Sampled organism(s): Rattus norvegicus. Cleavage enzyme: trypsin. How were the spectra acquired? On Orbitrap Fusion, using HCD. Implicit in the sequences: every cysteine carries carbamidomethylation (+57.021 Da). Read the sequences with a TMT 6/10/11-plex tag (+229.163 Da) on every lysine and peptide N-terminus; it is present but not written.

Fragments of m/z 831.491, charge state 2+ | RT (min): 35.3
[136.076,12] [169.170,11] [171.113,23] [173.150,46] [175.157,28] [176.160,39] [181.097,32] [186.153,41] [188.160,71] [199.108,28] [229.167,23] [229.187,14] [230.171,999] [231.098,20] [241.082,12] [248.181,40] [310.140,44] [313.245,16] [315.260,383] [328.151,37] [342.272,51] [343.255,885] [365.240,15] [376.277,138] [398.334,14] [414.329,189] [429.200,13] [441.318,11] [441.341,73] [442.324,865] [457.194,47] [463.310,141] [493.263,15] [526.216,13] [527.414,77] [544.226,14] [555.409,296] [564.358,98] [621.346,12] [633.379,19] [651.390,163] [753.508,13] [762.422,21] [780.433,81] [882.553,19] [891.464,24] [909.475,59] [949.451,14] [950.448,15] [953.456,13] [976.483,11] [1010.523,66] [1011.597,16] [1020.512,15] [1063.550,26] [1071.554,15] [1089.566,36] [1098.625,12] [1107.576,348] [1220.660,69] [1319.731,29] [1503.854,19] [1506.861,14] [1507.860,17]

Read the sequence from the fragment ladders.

Converting the precursor at m/z 831.491 (2+) to neutral mass gives 1660.967 Da.

y series, read from the C-terminus, beginning at water plus a proton (19.018):
y1 376.277: +357.259 = K(+229.16)
y2 463.310: +87.033 = S
y3 564.358: +101.048 = T
y4 651.390: +87.032 = S
y5 780.433: +129.043 = E
y6 909.475: +129.042 = E
y7 1010.523: +101.048 = T
y8 1107.576: +97.053 = P
y9 1220.660: +113.084 = L/I
y10 1319.731: +99.071 = V
From the end of the y ladder to the whole peptide (MH+): 342.24 = L/I with the terminal +229.16

From the N-terminus, the b series, with one proton (1.007) as its origin:
b1 343.255: +342.248 = L/I with the terminal +229.16
b2 442.324: +99.069 = V
b3 555.409: +113.085 = L/I
b5 753.508: +198.099 = a mass that would fit P + T
b6 882.553: +129.045 = E
b7 1011.597: +129.044 = E
b8 1098.625: +87.028 = S
MH+ less water exceeds the last b ion by 545.34, corresponding to residues not identified by this step

The peptide assignment is LVLPTEESTSK, for which the calculated mass is 1660.965 Da. The masses do not tell L from I, so that choice is not read from the ladders.

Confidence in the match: very high
Explained peaks:
- y1+, 376.277
- y2+, 463.310
- y3+, 564.358
- y4+, 651.390
- y5+, 780.433
- y6+, 909.475
- y7+, 1010.523
- y8+, 1107.576
- y9+, 1220.660
- y10+, 1319.731
- b1+, 343.255
- b2+, 442.324
- b3+, 555.409
- b5+, 753.508
- b6+, 882.553
- b7+, 1011.597
- b8+, 1098.625
- y4-H2O+, 633.379
- y5-H2O+, 762.422
- y6-H2O+, 891.464
- y8-H2O+, 1089.566
- a1+, 315.260
- a2+, 414.329
- a3+, 527.414
- internal-PT-CO, 171.113
- internal-PT-H2O, 181.097
- internal-PT, 199.108
- internal-TE, 231.098
- internal-PTE-H2O, 310.140
- internal-PTE, 328.151
- internal-PTEE, 457.194
- internal-PTEES, 544.226
- cleaved tag, 230.171